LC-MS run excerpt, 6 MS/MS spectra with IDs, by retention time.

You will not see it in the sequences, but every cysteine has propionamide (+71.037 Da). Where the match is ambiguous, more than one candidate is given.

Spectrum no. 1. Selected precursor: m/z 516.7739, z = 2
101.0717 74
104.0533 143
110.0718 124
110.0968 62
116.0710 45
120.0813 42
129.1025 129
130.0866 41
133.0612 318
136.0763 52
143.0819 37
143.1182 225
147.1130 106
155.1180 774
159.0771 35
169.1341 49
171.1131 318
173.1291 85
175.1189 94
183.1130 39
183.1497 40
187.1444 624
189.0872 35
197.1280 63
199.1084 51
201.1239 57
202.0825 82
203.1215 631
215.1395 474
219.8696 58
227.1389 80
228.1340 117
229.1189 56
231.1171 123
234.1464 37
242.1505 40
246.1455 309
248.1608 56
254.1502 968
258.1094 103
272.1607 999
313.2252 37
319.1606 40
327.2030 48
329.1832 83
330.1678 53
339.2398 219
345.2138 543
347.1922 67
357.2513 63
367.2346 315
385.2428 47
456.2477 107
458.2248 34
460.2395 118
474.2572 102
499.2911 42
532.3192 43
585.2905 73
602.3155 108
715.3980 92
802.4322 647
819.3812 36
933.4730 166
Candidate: VMSLQEPTK, almost certain
Order taken from the database: none
Annotated peaks:
mz,ion
147.1130,y1
248.1608,y2
345.2138,y3
474.2572,y4
602.3155,y5
715.3980,y6
802.4322,y7
933.4730,y8
231.1171,b2
129.1025,y1-H2O
130.0866,y1-NH3
327.2030,y3-H2O
456.2477,y4-H2O
229.1189,y4-NH3^2+
585.2905,y5-NH3
203.1215,a2
329.1832,int(SLQ)
458.2248,int(SLQE)
101.0717,immonium Q
104.0533,immonium M

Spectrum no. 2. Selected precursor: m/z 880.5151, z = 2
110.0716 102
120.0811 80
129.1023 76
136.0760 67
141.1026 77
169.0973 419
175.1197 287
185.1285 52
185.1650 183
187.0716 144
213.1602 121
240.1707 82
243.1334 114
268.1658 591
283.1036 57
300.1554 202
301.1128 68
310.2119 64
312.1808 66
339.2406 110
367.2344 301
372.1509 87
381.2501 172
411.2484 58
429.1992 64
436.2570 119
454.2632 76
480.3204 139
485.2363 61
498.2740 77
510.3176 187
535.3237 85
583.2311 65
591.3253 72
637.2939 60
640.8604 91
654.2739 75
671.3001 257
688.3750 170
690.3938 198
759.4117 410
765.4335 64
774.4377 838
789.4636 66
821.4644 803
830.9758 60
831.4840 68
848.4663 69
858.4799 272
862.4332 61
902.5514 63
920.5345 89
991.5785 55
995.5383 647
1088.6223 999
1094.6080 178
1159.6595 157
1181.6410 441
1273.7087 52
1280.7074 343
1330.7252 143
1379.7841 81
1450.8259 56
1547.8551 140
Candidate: VLPAVVSVHVAGTQVQR, almost certain
Order taken from the database: G12-Q16
Annotated peaks:
mz,ion
175.1197,y1
688.3750,y6
759.4117,y7
858.4799,y8
995.5383,y9
498.2740,y9^2+
1094.6080,y10
1181.6410,y11
591.3253,y11^2+
1280.7074,y12
640.8604,y12^2+
1379.7841,y13
690.3938,y13^2+
1450.8259,y14
1547.8551,y15
774.4377,y15^2+
830.9758,y16^2+
213.1602,b2
310.2119,b3
381.2501,b4
480.3204,b5
902.5514,b9
765.4335,y15-H2O^2+
185.1650,a2
141.1026,int(PA-CO)
169.0973,int(PA)
268.1658,int(PAV)
367.2344,int(PAVV)
454.2632,int(PAVVS)
110.0716,immonium H
831.4840,y16^2+ 13C
Looks chimeric with: DALEGNAPAVPVDVVHR, 2+, precursor 879.96. Ions: b2 187.0716, b3 300.1554, y2 312.1808, y3 411.2484, b4 429.1992, y4 510.3176, b7 671.3001, y7 821.4644, y8 920.5345, y10 1088.6223, y11 1159.6595, y12 1273.7087, y13 1330.7252

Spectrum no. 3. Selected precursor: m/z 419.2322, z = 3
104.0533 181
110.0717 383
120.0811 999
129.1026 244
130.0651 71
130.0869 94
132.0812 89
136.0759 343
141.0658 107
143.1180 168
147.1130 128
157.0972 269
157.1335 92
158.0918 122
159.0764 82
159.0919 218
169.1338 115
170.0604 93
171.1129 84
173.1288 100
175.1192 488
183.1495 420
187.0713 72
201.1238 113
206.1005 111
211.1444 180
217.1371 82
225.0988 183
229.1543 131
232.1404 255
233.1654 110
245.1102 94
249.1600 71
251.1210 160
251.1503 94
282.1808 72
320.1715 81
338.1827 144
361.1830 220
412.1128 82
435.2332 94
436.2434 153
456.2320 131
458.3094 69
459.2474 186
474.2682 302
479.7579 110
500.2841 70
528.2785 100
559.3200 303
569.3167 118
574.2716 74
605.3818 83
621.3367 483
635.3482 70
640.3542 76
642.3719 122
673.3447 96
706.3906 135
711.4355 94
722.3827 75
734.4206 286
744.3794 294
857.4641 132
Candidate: SPISHLFIEGR, almost certain
Order taken from the database: S1-I3
Annotated peaks:
mz,ion
175.1192,y1
232.1404,y2
361.1830,y3
474.2682,y4
621.3367,y5
734.4206,y6
436.2434,y7^2+
479.7579,y8^2+
635.3482,b6
158.0918,y1-NH3
157.0972,a2
320.1715,int(ISH-H2O)
338.1827,int(ISH)
435.2332,int(PISH)
110.0717,immonium H
120.0811,immonium F

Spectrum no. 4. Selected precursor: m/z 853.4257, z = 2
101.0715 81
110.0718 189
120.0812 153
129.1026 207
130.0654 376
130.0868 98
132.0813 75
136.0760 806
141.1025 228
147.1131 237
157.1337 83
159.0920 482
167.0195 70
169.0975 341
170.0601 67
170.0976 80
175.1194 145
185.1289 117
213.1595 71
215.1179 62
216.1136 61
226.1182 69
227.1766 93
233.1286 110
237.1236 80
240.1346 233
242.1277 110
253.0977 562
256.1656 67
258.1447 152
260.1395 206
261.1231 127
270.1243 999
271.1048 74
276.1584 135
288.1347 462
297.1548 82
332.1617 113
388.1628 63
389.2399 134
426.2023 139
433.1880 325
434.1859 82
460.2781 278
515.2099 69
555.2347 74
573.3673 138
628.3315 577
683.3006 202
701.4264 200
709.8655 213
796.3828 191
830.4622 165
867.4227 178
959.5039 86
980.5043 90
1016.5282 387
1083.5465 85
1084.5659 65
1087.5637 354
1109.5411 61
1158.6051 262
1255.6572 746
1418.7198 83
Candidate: WTYPAAGEEGAIALEK, almost certain
Order taken from the database: W1-T2, G10-A11
Annotated peaks:
mz,ion
147.1131,y1
276.1584,y2
389.2399,y3
460.2781,y4
573.3673,y5
701.4264,y7
830.4622,y8
959.5039,y9
1016.5282,y10
1087.5637,y11
1158.6051,y12
1255.6572,y13
628.3315,y13^2+
1418.7198,y14
709.8655,y14^2+
288.1347,b2
129.1026,y1-H2O
130.0868,y1-NH3
258.1447,y2-H2O
270.1243,b2-H2O
433.1880,b3-H2O
260.1395,a2
141.1025,int(PA-CO)
157.1337,int(AI-CO)
169.0975,int(PA)
185.1289,int(AI)
233.1286,int(YP-CO)
240.1346,int(PAA)
256.1656,int(AIA)
261.1231,int(YP)
297.1548,int(PAAG)
332.1617,int(YPA)
426.2023,int(PAAGE)
136.0760,immonium Y
159.0920,immonium W

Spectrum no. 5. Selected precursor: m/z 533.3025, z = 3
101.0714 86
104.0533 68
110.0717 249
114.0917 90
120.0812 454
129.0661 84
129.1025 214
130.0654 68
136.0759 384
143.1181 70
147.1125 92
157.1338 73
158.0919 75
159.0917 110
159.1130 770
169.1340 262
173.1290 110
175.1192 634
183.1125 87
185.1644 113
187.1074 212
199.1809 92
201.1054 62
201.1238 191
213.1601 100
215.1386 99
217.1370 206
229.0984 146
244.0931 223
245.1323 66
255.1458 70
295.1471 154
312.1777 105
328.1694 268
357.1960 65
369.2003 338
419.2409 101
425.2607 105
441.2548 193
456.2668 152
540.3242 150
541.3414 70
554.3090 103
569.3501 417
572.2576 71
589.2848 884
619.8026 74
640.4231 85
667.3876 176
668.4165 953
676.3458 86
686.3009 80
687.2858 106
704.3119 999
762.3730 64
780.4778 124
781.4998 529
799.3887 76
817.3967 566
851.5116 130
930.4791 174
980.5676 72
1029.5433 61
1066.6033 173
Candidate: KPMVLVILDGYGHR, almost certain
Order taken from the database: K1-M3, G10-Y11
Annotated peaks:
mz,ion
175.1192,y1
312.1777,y2
369.2003,y3
589.2848,y5
295.1471,y5^2+
704.3119,y6
817.3967,y7
930.4791,y8
1029.5433,y9
357.1960,b3
456.2668,b4
569.3501,b5
668.4165,b6
781.4998,b7
158.0919,y1-NH3
572.2576,y5-NH3
686.3009,y6-H2O
687.2858,y6-NH3
799.3887,y7-H2O
640.4231,a6
185.1644,int(VL-CO)
213.1601,int(VL)
328.1694,int(PMV)
441.2548,int(PMVL)
540.3242,int(PMVLV)
104.0533,immonium M
110.0717,immonium H
136.0759,immonium Y

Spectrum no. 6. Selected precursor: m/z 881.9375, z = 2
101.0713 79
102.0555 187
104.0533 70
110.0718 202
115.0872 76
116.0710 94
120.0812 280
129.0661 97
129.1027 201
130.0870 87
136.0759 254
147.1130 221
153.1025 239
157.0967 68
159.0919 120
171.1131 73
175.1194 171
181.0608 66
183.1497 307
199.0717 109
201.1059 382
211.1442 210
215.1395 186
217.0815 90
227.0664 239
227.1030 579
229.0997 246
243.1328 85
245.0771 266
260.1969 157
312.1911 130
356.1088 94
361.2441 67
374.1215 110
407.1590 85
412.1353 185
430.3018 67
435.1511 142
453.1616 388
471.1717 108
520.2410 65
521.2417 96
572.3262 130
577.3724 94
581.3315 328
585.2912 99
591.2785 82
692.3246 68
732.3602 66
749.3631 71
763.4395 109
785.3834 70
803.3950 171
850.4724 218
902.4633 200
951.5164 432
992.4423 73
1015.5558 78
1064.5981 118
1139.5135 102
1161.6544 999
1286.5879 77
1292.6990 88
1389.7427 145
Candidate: EDEPMPLTSGEFAVLK, almost certain
Order taken from the database: E1-D2, G10-E11, A13-V14
Annotated peaks:
mz,ion
147.1130,y1
260.1969,y2
430.3018,y4
577.3724,y5
763.4395,y7
850.4724,y8
951.5164,y9
1064.5981,y10
1161.6544,y11
581.3315,y11^2+
1292.6990,y12
1389.7427,y13
245.0771,b2
374.1215,b3
471.1717,b4
129.1027,y1-H2O
130.0870,y1-NH3
572.3262,y11-H2O^2+
227.0664,b2-H2O
356.1088,b3-H2O
453.1616,b4-H2O
102.0555,a1
217.0815,a2
171.1131,int(AV)
183.1497,int(PL-CO)
201.1059,int(PM-CO)
211.1442,int(PL)
215.1395,int(LT)
227.1030,int(EP)
229.0997,int(PM)
312.1911,int(PLT)
585.2912,int(PLTSGE)
104.0533,immonium M
120.0812,immonium F

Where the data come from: Digest: trypsin. Analysis was carried out on Q Exactive.